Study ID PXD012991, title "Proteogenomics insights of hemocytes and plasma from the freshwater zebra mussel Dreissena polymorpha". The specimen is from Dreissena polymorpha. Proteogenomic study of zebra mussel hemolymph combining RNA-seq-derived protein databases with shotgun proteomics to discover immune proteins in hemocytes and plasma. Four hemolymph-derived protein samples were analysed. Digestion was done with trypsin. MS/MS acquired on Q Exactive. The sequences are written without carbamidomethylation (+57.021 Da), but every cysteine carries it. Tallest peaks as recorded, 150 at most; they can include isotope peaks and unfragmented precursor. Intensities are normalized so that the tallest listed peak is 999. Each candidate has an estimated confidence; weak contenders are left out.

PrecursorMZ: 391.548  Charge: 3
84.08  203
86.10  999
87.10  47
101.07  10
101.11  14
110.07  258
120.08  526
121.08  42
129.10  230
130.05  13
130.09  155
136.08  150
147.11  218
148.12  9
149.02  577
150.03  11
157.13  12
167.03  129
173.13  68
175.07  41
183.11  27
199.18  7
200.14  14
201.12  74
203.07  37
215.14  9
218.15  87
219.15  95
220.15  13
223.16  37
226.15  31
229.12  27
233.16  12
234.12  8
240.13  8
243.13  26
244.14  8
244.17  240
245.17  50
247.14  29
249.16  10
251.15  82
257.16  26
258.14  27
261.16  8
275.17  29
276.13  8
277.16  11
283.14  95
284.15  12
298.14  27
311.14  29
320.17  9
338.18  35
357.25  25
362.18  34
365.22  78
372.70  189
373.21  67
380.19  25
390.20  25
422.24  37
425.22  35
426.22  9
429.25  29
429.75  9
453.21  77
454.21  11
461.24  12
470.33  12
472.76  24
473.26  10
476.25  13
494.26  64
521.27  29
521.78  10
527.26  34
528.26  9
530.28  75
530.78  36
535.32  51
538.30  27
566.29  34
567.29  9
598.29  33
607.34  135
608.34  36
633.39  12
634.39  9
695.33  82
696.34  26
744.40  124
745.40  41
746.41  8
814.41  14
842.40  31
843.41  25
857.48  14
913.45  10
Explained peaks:
* 147.11 = y1
* 218.15 = y2
* 365.22 = y3
* 183.11 = y3++
* 494.26 = y4
* 607.34 = y5
* 744.40 = y6
* 372.70 = y6++
* 857.48 = y7
* 429.25 = y7++
* 472.76 = y8++
* 530.28 = y9++
* 229.12 = b2
* 566.29 = b5
* 129.10 = y1-H2O
* 130.09 = y1-NH3
* 200.14 = y2-H2O
* 476.25 = y4-H2O
* 521.27 = y9-H2O++
* 298.14 = b3-H2O
* 201.12 = a2
* 538.30 = a5
* 175.07 = internal-DS-CO
* 203.07 = internal-DS
* 215.14 = internal-LE-CO
* 223.16 = internal-LH-CO
* 243.13 = internal-LE
* 251.15 = internal-LH
* 320.17 = internal-SLH-H2O
* 338.18 = internal-SLH
* 362.18 = internal-HLE-H2O
* 380.19 = internal-HLE
* 390.20 = internal-LEF
* 453.21 = internal-DSLH
* 461.24 = internal-LEFA
* 527.26 = internal-HLEF
* 84.08 = imm K-NH3
* 86.10 = imm L/I
* 101.11 = imm K
* 110.07 = imm H
* 120.08 = imm F
* 87.10 = imm L/I M+1
* 121.08 = imm F M+1
* 148.12 = y1 M+1
* 244.14 = internal-LE M+1
* 373.21 = y6++ M+1
* 429.75 = y7++ M+1
* 454.21 = internal-DSLH M+1
* 473.26 = y8++ M+1
* 521.78 = y9-H2O++ M+1
* 530.78 = y9++ M+1
* 608.34 = y5 M+1
* 745.40 = y6 M+1
* 746.41 = y6 M+2
Putative peptide: IDSLHLEFAK, 99%
Mods: none | Chemical formula: C54H85N13O16 | Matched intensity: 68% | Protein: F-actin cross-linking protein (DPMN_090261, A0A9D4KXE1) | Measured neutral mass: 1171.622 Da